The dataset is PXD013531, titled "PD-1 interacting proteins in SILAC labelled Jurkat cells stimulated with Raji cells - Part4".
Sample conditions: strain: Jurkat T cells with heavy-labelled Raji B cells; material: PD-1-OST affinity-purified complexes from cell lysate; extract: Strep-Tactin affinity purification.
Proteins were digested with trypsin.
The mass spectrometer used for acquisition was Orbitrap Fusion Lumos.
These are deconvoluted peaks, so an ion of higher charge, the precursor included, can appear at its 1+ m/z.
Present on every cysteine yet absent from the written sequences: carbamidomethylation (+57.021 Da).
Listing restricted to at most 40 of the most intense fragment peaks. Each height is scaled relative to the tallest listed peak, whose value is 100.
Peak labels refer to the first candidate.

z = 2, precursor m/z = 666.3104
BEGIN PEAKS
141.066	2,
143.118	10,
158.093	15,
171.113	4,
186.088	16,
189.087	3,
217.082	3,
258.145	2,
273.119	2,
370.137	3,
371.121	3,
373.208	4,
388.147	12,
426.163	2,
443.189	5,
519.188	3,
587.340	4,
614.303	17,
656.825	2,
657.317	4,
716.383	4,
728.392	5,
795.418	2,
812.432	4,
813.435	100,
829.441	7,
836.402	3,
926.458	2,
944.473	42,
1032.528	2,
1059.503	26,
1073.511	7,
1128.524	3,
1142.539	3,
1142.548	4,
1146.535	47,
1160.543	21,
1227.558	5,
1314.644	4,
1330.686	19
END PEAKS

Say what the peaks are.
813.435 is y7, 1146.535 is y10, 944.473 is y8, 1059.503 is y9, 186.088 is b2, 158.093 is a2, 388.147 is b4, 587.340 is y5, 373.208 is y3, 716.383 is y6, 1128.524 is y10-18, 189.087 is internal-TS, 519.188 is b5, 370.137 is b4-18, 371.121 is b4-17, 795.418 is y7-18, 273.119 is b3, 926.458 is y8-18

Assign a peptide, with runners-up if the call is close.
NASDMPETITSR[+10.0083] 99%

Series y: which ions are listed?
y3, y5, y6, y7, y8, y9 and y10.